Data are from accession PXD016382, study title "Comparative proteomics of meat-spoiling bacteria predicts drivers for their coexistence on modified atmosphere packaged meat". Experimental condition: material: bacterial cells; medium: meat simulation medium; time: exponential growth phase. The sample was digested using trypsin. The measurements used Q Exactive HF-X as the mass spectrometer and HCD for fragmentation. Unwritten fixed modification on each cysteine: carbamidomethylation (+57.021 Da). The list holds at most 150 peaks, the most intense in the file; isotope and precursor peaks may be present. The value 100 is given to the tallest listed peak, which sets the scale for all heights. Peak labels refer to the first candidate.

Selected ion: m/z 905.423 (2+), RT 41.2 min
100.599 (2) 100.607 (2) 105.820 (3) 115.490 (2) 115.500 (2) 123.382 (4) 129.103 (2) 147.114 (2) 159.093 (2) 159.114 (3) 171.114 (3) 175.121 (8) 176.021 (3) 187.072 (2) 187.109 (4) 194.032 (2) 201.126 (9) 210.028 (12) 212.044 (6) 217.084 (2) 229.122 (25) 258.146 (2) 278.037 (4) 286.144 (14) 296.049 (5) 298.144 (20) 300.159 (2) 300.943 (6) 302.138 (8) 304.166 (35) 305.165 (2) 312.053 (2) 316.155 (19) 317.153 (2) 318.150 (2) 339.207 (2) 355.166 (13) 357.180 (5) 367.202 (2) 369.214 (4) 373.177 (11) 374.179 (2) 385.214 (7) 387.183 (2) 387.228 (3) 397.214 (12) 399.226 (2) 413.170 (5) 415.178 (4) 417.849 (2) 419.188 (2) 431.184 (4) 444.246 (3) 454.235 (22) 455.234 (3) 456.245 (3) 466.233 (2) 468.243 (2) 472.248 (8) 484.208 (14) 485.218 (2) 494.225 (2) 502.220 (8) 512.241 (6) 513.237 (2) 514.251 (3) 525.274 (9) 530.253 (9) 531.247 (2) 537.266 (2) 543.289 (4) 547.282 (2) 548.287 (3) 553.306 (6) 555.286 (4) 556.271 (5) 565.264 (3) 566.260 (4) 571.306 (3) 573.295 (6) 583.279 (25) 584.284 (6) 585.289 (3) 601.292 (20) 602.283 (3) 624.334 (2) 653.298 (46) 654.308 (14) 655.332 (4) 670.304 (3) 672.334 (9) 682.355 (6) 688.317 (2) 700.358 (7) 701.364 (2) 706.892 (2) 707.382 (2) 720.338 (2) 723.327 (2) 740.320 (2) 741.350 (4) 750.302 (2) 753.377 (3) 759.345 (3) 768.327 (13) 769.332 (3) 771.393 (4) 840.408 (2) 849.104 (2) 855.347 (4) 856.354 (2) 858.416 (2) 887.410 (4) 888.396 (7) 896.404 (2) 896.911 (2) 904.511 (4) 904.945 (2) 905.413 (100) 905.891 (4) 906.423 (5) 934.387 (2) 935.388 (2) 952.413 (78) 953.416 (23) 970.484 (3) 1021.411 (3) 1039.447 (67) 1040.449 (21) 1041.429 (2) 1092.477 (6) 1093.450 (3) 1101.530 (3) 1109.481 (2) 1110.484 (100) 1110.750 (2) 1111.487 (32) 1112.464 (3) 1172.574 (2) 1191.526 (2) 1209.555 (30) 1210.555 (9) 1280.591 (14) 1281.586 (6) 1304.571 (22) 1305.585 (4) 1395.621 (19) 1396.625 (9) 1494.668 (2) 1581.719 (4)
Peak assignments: 175.121 (y1 +R), 304.166 (y2 +E), 566.260 (y4 +FD), 653.298 (y5 +S), 768.327 (y6 +N(+0.98)), 952.413 (y8 +PS), 1039.447 (y9 +S), 1110.484 (y10 +A), 1209.555 (y11 +V), 1280.591 (y12 +A), 1395.621 (y13 +D), 1581.719 (y15 +SV), 229.122 (b2 +VE), 316.155 (b3 +S), 530.253 (b5 +VD), 601.292 (b6 +A), 700.358 (b7 +V), 771.393 (b8 +A), 935.388 (y8-NH3), 1092.477 (y10-H2O), 1093.450 (y10-NH3), 298.144 (b3-H2O), 397.214 (b4-H2O), 512.241 (b5-H2O), 583.279 (b6-H2O), 682.355 (b7-H2O), 201.126 (a2), 573.295 (a6), 159.114 (SV-CO internal), 171.114 (AV internal), 187.072 (DA internal), 187.109 (SV internal), 217.084 (ES internal), 258.146 (VAS internal), 286.144 (VDA internal), 302.138 (SVD internal), 357.180 (DAVA internal), 373.177 (SVDA internal), 385.214 (VDAV internal), 431.184 (ESVD internal), 374.179 (SVDA internal isotope), 584.284 (b6-H2O isotope), 585.289 (b6-H2O 2nd isotope), 701.364 (b7 isotope), 769.332 (y6 isotope), 953.416 (y8 isotope), 1040.449 (y9 isotope), 1111.487 (y10 isotope), 1210.555 (y11 isotope), 1281.586 (y12 isotope), 1396.625 (y13 isotope)
Proposed peptides:
1) VESVDAVASPSN(+0.98)SFDER, probability 99%
Modifications: deamidation on N12
Explained intensity: 62%
Backbone bonds with an ion: 13 of 16
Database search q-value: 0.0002
Organism: Carnobacterium divergens
Measured neutral mass: 1808.831 Da
Stretches of unproven order: V1-E2, P10-S11, F14-D15